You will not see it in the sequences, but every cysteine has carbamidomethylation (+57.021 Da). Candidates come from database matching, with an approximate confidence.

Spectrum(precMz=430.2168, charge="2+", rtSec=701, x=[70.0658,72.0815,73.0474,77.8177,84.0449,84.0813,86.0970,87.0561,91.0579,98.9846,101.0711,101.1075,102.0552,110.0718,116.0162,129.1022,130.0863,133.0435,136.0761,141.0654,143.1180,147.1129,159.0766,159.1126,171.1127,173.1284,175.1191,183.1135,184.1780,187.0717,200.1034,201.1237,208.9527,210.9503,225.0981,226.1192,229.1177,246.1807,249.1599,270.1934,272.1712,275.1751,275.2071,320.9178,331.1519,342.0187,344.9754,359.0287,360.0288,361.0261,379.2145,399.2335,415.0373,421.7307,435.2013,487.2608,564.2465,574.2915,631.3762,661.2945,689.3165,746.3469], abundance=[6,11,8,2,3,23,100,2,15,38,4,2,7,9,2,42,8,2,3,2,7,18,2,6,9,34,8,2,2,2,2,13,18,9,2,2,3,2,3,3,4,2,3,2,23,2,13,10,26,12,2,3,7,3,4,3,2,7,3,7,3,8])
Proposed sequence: LGDSNTPR
Confidence: high, 99%
Close rivals: -
Mods: none; Chemical formula: C34H58N12O14; Share of listed intensity explained: 27%; Bond coverage: 6 of 7; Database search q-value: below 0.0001
Ions assigned:
immonium P: 70.0658
immonium L/I: 86.0970
immonium N: 87.0561
a2: 143.1180
b2: 171.1127
y1: 175.1191
y2: 272.1712
y4: 487.2608
y5: 574.2915
y6: 689.3165
y7: 746.3469

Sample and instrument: The specimen is from Nasonia vitripennis. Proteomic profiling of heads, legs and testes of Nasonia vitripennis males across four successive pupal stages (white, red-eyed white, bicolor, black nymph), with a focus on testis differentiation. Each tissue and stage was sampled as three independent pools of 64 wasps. Peptides were generated by digestion with trypsin. What were the spectra measured on? Q Exactive HF.